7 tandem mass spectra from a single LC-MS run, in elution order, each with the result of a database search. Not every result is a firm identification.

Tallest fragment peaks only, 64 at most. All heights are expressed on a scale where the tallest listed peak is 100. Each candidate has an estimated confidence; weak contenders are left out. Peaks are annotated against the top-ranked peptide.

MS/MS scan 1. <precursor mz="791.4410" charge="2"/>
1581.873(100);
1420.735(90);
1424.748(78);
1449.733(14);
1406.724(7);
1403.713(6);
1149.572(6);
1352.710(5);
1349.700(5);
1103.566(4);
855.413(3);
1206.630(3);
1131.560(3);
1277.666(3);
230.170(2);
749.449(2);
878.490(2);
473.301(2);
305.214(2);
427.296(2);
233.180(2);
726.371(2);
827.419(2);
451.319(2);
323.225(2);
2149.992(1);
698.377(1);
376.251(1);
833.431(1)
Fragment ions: 305.214 is whole tag; 376.251 is b1; 451.319 is y1; 827.419 is a5; 855.413 is b5; 878.490 is y4; 1103.566 is a7; 1131.560 is b7; 1206.630 is y7; 1581.873 is precursor
Best candidate: [TMTpro]-AAQEEYIK[TMTpro] and a sodium ion in place of a proton (+21.982 Da), position not fixed by the fragments
Estimated confidence: weak

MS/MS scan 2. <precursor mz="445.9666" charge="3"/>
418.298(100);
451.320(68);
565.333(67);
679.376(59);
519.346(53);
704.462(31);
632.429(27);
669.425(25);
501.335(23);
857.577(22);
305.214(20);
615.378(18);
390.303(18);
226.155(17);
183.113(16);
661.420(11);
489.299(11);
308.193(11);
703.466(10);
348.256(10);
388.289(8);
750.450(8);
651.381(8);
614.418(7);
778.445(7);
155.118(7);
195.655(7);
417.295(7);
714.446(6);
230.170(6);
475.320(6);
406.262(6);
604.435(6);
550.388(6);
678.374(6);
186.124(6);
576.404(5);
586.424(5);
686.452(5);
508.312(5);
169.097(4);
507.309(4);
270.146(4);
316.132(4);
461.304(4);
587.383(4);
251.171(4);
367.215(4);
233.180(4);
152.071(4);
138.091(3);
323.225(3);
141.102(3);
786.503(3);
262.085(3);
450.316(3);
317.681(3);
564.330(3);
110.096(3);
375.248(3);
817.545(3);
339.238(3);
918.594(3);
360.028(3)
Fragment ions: 155.118 is internal-T[Dehydrated]V-CO; 183.113 is internal-T[Dehydrated]V; 305.214 is whole tag; 390.303 is a1; 418.298 is b1; 451.320 is y1; 501.335 is b2-H2O; 519.346 is b2; 550.388 is y2; 604.435 is a3; 614.418 is b3-H2O; 632.429 is b3; 686.452 is y4-H2O; 703.466 is b4; 704.462 is y4; 786.503 is b5; 817.545 is y5; 918.594 is y6
Best candidate: [TMTpro]-ITLAT[Dehydrated]VK[TMTpro]
Estimated confidence: strong
Precursor error: -0.2 ppm
Taxon: Rattus norvegicus

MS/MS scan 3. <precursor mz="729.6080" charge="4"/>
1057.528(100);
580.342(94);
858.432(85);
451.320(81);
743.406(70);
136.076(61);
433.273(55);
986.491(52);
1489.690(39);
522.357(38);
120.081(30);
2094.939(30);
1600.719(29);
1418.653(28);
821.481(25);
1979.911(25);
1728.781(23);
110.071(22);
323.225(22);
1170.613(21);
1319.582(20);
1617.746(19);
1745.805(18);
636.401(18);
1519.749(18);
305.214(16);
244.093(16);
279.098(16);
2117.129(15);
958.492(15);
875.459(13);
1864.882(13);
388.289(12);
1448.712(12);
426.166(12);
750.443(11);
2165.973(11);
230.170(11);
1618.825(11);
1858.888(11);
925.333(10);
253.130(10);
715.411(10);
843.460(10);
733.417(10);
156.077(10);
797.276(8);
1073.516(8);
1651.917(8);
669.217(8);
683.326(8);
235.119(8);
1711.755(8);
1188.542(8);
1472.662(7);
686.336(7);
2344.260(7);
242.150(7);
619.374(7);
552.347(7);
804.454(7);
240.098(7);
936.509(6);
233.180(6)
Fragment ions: 120.081 is F immonium; 136.076 is Y immonium; 242.150 is internal-LQ; 244.093 is internal-DQ; 279.098 is internal-YD; 305.214 is whole tag; 426.166 is internal-FYD; 433.273 is b1; 451.320 is y1; 522.357 is y2; 552.347 is a2; 580.342 is b2; 619.374 is y3-NH3; 636.401 is y3; 715.411 is a3; 733.417 is y4-NH3; 743.406 is b3; 750.443 is y4; 804.454 is y5-NH3; 821.481 is y5; 858.432 is b4; 936.509 is y6; 958.492 is a5; 986.491 is b5; 1057.528 is b6; 1073.516 is y7; 1170.613 is b7; 1188.542 is y8; 1319.582 is y9; 1418.653 is y10; 1472.662 is y11-NH3; 1489.690 is y11; 1600.719 is y12-NH3; 1617.746 is y12; 1728.781 is y13-NH3; 1745.805 is y13; 1858.888 is y14; 1979.911 is b14; 2094.939 is b15; 2165.973 is b16
Best candidate: [TMTpro]-QFYDQALQQAVMDDDANNAK[TMTpro] and a sodium ion in place of a proton (+21.982 Da), position not fixed by the fragments
Estimated confidence: strong

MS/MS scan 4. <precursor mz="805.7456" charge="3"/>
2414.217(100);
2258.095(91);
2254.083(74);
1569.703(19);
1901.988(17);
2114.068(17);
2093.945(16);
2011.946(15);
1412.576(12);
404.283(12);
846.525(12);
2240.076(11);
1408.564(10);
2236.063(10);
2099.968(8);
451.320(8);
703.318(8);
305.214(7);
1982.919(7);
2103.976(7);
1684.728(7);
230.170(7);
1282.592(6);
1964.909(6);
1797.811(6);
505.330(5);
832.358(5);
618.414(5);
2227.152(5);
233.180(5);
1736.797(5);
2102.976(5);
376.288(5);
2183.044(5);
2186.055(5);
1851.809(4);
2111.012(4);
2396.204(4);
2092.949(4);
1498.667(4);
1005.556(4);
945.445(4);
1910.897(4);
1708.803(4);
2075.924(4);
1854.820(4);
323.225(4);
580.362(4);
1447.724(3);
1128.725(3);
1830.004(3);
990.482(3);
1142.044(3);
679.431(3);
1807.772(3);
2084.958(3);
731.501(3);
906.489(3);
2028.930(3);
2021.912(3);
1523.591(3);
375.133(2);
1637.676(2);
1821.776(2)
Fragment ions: 305.214 is whole tag; 376.288 is a1; 404.283 is b1; 451.320 is y1; 505.330 is b2; 580.362 is y2; 618.414 is b3; 679.431 is y3; 731.501 is b4; 846.525 is b5; 1282.592 is y7; 1447.724 is b10; 1498.667 is y9; 1569.703 is y10; 1684.728 is y11; 1708.803 is a12; 1736.797 is b12; 1797.811 is y12; 1910.897 is y13; 1964.909 is b14; 2011.946 is y14
Best candidate: [TMTpro]-VTLLDASEYEC[Carbamidomethyl]EVEK[TMTpro] with a sodium ion in place of a proton (+21.982 Da) (unlocalised)
Estimated confidence: strong
Taxon: Rattus norvegicus

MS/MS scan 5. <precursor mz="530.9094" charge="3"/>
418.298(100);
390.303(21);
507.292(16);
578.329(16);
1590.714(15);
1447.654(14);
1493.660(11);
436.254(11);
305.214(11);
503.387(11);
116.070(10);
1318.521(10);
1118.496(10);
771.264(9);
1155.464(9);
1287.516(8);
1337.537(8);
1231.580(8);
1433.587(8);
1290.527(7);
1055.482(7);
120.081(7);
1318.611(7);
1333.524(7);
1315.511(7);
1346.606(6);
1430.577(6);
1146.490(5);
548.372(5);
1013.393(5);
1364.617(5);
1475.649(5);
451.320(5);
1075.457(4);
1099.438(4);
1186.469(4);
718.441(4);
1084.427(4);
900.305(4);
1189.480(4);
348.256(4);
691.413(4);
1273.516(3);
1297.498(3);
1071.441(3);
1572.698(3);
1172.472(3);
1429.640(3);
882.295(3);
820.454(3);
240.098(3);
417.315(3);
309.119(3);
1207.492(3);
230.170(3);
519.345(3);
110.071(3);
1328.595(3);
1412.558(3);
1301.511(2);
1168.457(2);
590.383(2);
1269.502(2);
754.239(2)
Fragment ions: none made
Best candidate: unidentified

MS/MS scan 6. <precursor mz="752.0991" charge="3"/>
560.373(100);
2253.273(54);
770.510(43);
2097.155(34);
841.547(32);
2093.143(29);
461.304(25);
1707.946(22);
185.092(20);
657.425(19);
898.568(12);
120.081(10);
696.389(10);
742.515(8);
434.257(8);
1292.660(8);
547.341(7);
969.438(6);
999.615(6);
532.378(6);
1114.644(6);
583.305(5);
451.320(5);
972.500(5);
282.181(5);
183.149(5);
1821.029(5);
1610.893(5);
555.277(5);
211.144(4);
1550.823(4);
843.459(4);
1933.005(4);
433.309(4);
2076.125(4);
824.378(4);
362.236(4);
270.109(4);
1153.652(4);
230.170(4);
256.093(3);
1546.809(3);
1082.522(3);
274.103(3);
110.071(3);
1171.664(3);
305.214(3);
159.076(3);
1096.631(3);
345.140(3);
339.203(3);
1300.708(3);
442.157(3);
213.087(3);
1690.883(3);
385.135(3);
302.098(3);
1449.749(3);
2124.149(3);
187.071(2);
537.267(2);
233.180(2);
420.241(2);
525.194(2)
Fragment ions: none made
Best candidate: unidentified

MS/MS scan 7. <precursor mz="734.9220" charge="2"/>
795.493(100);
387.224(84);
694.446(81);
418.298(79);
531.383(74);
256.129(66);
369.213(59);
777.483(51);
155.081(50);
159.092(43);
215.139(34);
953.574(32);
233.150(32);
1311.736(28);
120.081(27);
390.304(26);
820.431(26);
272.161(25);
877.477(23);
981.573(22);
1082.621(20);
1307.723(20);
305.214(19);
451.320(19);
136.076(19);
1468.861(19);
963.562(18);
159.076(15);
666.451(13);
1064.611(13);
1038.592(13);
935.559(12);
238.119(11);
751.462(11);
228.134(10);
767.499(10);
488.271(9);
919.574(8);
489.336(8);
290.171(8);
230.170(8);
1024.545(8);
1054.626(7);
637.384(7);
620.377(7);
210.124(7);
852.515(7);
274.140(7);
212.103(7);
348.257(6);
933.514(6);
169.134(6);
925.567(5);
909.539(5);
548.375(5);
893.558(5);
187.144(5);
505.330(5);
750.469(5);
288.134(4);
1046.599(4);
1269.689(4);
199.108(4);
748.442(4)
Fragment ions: 136.076 is Y immonium; 155.081 is internal-PG; 159.076 is internal-GT; 159.092 is W immonium; 199.108 is internal-TP; 215.139 is y2-H2O; 233.150 is y2; 238.119 is internal-TPG-H2O; 256.129 is internal-TPG; 272.161 is y3-H2O; 288.134 is internal-TW; 290.171 is y3; 305.214 is whole tag; 369.213 is y4-H2O; 387.224 is y4; 390.304 is a1; 418.298 is b1; 488.271 is y5; 531.383 is b2; 666.451 is a3; 694.446 is b3; 767.499 is a4; 777.483 is b4-H2O; 795.493 is b4; 953.574 is a5; 963.562 is b5-H2O; 981.573 is b5; 1054.626 is a6; 1064.611 is b6-H2O; 1082.621 is b6
Best candidate: [TMTpro]-ILYTWTPGTL
Estimated confidence: very strong
Precursor error: -0.2 ppm
Taxon: Rattus norvegicus
Cleavage: one end was not made by the enzyme

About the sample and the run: Sample species: Rattus norvegicus. The sample: material: hippocampus; time: aged (70 weeks old at start); tmt mix: ethanol gavage and water gavage rats; fraction: 20. The sample was digested using trypsin. Instrument for these spectra: Q Exactive HF.